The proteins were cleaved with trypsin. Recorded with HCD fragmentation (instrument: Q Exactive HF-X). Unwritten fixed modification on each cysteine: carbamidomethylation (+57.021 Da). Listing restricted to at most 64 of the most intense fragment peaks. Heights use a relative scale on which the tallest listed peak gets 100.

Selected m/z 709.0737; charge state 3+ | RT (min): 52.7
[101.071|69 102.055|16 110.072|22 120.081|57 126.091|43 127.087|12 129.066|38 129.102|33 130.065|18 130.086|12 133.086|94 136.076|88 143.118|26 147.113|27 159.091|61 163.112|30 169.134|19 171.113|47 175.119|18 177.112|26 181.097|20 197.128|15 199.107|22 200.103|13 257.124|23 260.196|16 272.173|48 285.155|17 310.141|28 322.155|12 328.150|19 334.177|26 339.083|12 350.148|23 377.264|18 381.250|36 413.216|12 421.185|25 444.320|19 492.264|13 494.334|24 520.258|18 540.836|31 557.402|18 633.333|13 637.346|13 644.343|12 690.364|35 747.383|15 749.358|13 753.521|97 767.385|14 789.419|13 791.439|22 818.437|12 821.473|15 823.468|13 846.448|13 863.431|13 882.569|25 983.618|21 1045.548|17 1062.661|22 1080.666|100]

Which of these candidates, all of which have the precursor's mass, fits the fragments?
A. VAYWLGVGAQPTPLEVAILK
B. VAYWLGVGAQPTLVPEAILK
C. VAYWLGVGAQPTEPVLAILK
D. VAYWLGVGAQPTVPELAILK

C - VAYWLGVGAQPTEPVLAILK.

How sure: secure, 99%
Peaks accounted for:
- y1, 147.113
- y2, 260.196
- y4, 444.320
- y5, 557.402
- y7, 753.521
- y7^2, 377.264
- y8, 882.569
- y9, 983.618
- y10, 1080.666
- y10^2, 540.836
- b2, 171.113
- b3, 334.177
- b4, 520.258
- b5, 633.333
- b6, 690.364
- b7, 789.419
- b8, 846.448
- b10, 1045.548
- y1-H2O, 129.102
- y1-NH3, 130.086
- y10-H2O, 1062.661
- a2, 143.118
- internal GA, 129.066
- internal PV-CO, 169.134
- internal PT-H2O, 181.097
- internal PV, 197.128
- internal PT, 199.107
- internal AQ, 200.103
- internal GAQ, 257.124
- internal GVGA, 285.155
- internal PTE-H2O, 310.141
- internal YW-CO, 322.155
- internal PTE, 328.150
- internal YW, 350.148
- internal PVLA, 381.250
- internal AYW, 421.185
- internal PVLAI, 494.334
- Q immonium, 101.071
- E immonium, 102.055
- Y immonium, 136.076
- W immonium, 159.091